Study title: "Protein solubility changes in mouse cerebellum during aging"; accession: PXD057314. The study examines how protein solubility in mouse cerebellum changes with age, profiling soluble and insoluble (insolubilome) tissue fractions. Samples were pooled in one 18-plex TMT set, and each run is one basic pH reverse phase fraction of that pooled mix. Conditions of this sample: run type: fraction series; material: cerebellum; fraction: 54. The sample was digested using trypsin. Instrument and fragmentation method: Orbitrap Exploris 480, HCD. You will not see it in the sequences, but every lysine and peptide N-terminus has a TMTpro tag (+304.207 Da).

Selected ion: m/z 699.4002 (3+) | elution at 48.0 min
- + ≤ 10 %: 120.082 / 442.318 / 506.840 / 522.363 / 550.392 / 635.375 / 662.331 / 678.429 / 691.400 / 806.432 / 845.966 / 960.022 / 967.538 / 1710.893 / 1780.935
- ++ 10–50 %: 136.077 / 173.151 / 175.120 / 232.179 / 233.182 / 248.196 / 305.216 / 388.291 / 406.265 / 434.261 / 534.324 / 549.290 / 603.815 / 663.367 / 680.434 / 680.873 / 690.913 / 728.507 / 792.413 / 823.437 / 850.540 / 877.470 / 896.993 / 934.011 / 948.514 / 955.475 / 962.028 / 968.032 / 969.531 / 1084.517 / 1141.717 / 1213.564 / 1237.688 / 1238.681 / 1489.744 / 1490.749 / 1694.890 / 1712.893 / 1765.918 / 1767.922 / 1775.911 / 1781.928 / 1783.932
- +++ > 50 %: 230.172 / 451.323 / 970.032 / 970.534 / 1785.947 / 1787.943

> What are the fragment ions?
451.323 -> y1 +K; 442.318 -> y2^2 +K; 506.840 -> y3^2 +E; 1141.717 -> y4 +E; 845.966 -> y8^2; 406.265 -> b1 +T; 534.324 -> b2 +Q; 663.367 -> b3 +E; 792.413 -> b4 +E; 955.475 -> b5 +Y; 1084.517 -> b6 +E; 1213.564 -> b7 +E; 823.437 -> b8^2 +K; 635.375 -> a3; 691.400 -> internal EEK; 136.077 -> imm(Y); 305.216 -> tag ion

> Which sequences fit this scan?
TQEEYEEKK [confident, 99%]

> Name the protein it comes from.
Versican core protein (Vcan, Q62059), residues 2721 to 2729.

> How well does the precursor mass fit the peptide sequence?
+8.0 ppm, based on a calculated m/z of 699.3946.

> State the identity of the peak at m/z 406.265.
Peak m/z 406.265 -> b1: the first residue (T), charge 1+.